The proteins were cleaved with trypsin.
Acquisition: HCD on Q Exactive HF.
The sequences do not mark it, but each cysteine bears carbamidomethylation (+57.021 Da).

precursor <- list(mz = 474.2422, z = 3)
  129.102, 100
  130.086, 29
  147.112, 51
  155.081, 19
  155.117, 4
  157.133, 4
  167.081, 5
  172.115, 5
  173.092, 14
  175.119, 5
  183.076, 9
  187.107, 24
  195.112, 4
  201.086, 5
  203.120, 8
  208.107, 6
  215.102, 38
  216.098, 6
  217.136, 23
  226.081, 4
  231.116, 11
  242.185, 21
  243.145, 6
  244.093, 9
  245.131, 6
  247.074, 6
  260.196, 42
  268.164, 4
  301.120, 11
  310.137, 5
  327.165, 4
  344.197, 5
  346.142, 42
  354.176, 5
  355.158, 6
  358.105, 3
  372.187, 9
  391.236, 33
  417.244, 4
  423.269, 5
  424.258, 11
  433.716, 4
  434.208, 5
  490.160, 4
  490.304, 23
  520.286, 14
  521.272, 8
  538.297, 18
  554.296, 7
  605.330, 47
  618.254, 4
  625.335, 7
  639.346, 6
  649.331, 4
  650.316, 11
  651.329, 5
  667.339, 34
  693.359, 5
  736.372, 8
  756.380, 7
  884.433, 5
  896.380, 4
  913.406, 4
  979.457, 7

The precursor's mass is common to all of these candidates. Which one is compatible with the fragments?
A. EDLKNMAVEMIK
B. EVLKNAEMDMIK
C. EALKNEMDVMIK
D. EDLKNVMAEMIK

Result: C, EALKNEMDVMIK. Matched b and y ions by option: 4 for A, 3 for B, 8 for C and 4 for D.

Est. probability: 99%
Ion assignments: 129.10 is y(1)-H2O | 147.11 is y(1) | 605.33 is y(5) | 260.20 is y(2) | 346.14 is internal MDV | 667.34 is b(6)-H2O | 391.24 is y(3) | 130.09 is y(1)-NH3 | 490.30 is y(4) | 242.19 is y(2)-H2O | 538.30 is b(5)-H2O | 173.09 is a(2) | 424.26 is b(4)-H2O | 372.19 is internal KNE | 183.08 is b(2)-H2O | 736.37 is y(6) | 979.46 is y(8) | 354.18 is internal KNE-H2O | 201.09 is b(2) | 344.20 is internal VMI | 490.16 is internal NEMD | 913.41 is b(8)-H2O